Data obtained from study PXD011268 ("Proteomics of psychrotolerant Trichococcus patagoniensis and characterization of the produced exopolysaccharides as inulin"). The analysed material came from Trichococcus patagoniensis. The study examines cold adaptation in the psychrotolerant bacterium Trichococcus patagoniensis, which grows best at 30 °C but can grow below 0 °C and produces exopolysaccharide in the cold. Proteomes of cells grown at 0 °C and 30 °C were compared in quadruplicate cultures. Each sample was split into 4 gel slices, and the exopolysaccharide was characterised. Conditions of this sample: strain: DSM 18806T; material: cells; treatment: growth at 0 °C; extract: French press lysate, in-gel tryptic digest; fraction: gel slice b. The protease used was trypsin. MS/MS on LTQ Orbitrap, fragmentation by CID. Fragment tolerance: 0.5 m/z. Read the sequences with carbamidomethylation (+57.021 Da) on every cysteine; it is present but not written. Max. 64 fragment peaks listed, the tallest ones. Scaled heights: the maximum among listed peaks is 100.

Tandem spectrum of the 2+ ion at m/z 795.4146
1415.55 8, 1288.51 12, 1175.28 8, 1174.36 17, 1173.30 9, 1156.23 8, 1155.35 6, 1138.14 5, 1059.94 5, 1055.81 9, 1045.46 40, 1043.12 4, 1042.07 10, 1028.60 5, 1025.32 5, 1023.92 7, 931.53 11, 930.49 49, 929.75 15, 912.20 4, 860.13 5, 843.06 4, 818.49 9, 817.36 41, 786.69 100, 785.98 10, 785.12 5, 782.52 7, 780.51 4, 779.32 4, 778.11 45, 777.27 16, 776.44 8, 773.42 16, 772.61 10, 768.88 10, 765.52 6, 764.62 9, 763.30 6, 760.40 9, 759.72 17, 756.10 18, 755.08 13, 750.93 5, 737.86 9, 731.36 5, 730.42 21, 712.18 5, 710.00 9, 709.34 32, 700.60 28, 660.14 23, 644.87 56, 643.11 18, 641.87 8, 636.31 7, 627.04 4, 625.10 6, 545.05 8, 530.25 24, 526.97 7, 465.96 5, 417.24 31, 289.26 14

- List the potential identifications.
  ATENEDLSSLIKNR
Probability: 99%

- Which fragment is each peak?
    289.26 y2
  417.24 y3
  530.25 y4
  730.42 y6
  817.36 y7
  930.49 y8
  465.96 y8^2
  1045.46 y9
  1174.36 y10
  1288.51 y11
  644.87 y11^2
  709.34 y12^2
  759.72 y13^2
  545.05 b5
  660.14 b6
  773.42 b7
  860.13 b8
  1173.30 b11
  1415.55 b13
  1028.60 y9-NH3
  750.93 y13-H2O^2
  526.97 b5-H2O
  643.11 b6-NH3
  755.08 b7-H2O
  756.10 b7-NH3
  1155.35 b11-H2O
  786.69 precursor-H2O^2
  731.36 y6 13C
  818.49 y7 13C
  931.53 y8 13C
  1175.28 y10 13C

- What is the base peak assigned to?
  At m/z 786.69 the ion is precursor-H2O^2, which denotes the whole peptide after loss of water.